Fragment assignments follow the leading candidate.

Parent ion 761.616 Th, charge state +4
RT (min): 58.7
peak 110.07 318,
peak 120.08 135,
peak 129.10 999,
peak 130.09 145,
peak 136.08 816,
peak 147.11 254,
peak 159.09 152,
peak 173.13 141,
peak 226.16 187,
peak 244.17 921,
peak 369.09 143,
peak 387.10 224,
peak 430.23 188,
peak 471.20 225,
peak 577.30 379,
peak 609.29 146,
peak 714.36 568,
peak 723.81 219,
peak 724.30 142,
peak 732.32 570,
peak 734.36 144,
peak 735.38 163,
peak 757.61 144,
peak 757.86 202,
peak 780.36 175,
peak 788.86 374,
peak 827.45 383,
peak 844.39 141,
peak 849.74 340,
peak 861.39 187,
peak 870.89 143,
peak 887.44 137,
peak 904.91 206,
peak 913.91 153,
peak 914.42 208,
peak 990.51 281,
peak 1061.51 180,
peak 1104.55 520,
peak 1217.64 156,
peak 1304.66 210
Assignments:
147.11 → y1+ +K
244.17 → y2+ +P
430.23 → y4+ +GE
577.30 → y5+ +F
714.36 → y6+ +H
827.45 → y7+ +L
990.51 → y8+ +Y
1104.55 → y9+ +N
1217.64 → y10+ +I
1304.66 → y11+ +S
734.36 → y12++ +Y
735.38 → b6+
609.29 → b10++
732.32 → b12++ +MD
788.86 → b13++ +L
913.91 → b15++ +YS
129.10 → y1-H2O+
130.09 → y1-NH3+
226.16 → y2-H2O+
723.81 → b12-NH3++
780.36 → b13-NH3++
861.39 → b14-H2O++
904.91 → b15-H2O++
471.20 → internal-HFGE
110.07 → imm H
120.08 → imm F
136.08 → imm Y
159.09 → imm W
914.42 → b15++ 13C
Sequence: KTTFAWHTEDMDLYSINYLHFGEPK
Match confidence: 99%
Calculated mass: 3042.4222 Da
Share of listed intensity explained: 83%
Backbone bonds with an ion: 14 of 24
Measured neutral mass: 3042.435 Da
Residues the ladder does not order: K1-W6, H7-D10, M11-D12, G22-E23

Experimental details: The origin of the sample is Homo sapiens. Frag. method: HCD.